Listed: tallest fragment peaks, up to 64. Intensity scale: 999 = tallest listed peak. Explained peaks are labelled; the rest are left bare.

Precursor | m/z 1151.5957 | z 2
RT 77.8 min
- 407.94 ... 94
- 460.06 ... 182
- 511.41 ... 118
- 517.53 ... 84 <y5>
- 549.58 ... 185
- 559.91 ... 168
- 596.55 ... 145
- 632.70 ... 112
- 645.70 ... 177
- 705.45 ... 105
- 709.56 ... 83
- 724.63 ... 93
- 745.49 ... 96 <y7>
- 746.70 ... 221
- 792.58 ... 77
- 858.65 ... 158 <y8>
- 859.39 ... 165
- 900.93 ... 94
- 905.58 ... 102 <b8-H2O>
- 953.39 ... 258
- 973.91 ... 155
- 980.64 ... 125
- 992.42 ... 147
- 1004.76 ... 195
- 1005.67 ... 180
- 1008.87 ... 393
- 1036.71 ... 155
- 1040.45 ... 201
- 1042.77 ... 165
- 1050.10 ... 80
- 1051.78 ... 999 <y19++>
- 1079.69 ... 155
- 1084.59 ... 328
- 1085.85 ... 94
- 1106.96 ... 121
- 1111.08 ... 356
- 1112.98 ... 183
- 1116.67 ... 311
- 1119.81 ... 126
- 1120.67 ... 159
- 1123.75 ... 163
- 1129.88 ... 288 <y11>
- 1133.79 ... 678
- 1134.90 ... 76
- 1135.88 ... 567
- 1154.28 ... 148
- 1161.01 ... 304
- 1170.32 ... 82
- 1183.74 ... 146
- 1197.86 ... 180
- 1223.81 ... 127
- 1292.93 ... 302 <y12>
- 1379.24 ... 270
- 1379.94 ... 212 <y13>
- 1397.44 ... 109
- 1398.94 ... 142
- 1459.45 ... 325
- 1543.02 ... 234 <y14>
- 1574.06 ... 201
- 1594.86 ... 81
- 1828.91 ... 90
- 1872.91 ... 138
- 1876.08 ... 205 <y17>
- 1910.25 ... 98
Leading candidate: VTPESVM(+15.99)YSYGTLLLDLLSGK (0.99)
Intensity explained: 21%
Backbone bonds with an ion: 9 of 20
Protein match: Serine/threonine-protein kinase BSK7 (BSK7, F4I3M3)

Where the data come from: The sample was taken from Arabidopsis thaliana. The digesting enzyme was trypsin. Run on LTQ Orbitrap Elite, fragmented with CID. Fragments were measured at unit resolution, so match them within 0.5 m/z.